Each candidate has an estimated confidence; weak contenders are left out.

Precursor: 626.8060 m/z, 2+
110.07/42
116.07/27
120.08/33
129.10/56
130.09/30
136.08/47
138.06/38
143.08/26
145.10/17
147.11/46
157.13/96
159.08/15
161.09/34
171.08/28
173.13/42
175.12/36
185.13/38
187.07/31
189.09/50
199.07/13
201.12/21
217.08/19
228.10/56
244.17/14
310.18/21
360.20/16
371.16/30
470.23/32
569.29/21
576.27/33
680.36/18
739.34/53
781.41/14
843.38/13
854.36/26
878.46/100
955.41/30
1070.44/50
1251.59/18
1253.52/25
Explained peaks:
m/z 147.11: y1 +K
m/z 310.18: y2 +Y
m/z 680.36: y6
m/z 781.41: y7 +T
m/z 878.46: y8 +P
m/z 189.09: b2 +ST
m/z 129.10: y1-H2O
m/z 130.09: y1-NH3
m/z 171.08: b2-H2O
m/z 228.10: b3-H2O
m/z 161.09: a2
m/z 371.16: PTGD internal
m/z 470.23: PTGDV internal
m/z 569.29: PTGDVV internal
m/z 136.08: immonium Y
Best match: STGEPTGDVVYK
Conf.: 0.99
Calculated mass: 1251.5983 Da | Matched intensity: 43% | Bond coverage: 6 of 11 | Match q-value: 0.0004 | Observed mass: 1251.597 Da | Peptide ends: one end was not made by the enzyme | Order not fixed by the main ion series: S1-T2, G3-E4, G7-V10

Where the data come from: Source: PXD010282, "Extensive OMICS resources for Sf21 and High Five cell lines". Organisms in this study: Spodoptera frugiperda and Trichoplusia ni. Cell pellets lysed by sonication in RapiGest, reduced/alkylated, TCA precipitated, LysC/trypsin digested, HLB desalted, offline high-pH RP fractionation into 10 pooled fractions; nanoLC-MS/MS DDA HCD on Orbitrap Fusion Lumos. Conditions of this sample: strain: Sf21; material: cells; extract: tryptic peptides, high pH reversed-phase prefractionated; method: MaxQuant Andromeda peak list, HCD FTMS. Cleavage enzyme: trypsin. Processing: isotope clusters collapsed and converted to charge 1; other peaks left as measured.